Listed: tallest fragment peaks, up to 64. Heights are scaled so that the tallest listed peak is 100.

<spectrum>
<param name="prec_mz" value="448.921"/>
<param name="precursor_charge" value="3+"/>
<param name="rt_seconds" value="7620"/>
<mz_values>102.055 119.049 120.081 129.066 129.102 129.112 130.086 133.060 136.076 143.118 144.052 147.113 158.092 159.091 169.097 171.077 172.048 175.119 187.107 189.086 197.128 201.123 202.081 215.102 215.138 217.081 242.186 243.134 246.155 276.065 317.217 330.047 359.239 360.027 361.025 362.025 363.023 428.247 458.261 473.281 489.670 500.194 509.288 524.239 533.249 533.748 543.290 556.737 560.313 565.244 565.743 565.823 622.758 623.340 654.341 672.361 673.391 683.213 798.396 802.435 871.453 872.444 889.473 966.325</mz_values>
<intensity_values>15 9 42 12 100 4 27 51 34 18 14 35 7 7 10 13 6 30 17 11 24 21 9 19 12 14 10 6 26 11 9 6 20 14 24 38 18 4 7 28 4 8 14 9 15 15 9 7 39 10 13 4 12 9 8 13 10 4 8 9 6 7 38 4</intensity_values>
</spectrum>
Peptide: VDLKSEISNIAR (very high, 99%)
Mods: none | Formula: C57H101N17O20 | Theoretical neutral mass: 1343.7409 Da | Cleavages seen: 11 of 11 | From protein: Calcium-activated chloride channel regulator 1 (CLCA1, A8K7I4) | Residues: 850-861 | Neutral mass: 1343.741 Da
Assignments: 175.119 y1, 246.155 y2, 359.239 y3, 473.281 y4, 560.313 y5, 673.391 y6, 802.435 y7, 889.473 y8, 509.288 y9++, 565.823 y10++, 623.340 y11++, 215.102 b2, 672.361 b6, 158.092 y1-NH3, 543.290 y5-NH3, 871.453 y8-H2O, 872.444 y8-NH3, 654.341 b6-H2O, 187.107 a2, 428.247 int ISNI, 458.261 int LKSE, 102.055 imm(E), 129.112 imm(R)

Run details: This one is from Homo sapiens. The sample: material: colorectal tissue, microdissected cells (FFPE); clinical group: normal mucosa. The peptides come from proteins digested with trypsin. The spectra were recorded with HCD fragmentation.